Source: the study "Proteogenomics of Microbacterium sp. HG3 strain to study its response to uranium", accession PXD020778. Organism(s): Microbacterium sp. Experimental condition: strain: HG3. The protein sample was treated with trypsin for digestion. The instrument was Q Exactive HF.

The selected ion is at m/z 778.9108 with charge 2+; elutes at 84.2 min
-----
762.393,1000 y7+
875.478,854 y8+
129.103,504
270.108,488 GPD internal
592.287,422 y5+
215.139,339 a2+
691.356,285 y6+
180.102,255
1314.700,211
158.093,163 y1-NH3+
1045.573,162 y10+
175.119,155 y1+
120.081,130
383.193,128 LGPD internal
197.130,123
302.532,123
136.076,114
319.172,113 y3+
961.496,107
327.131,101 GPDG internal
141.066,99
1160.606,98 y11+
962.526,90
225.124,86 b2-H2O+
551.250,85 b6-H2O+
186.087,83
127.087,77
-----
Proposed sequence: ELGPDGLIAVC(cam)LSGR (almost certain)
PTMs: carbamidomethylation on C11
Formula: C66H113N19O22S
Calculated mass: 1555.8028 Da
Precursor error: +2.7 ppm
Bonds covered: 8 of 14
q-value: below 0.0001
Observed mass: 1555.807 Da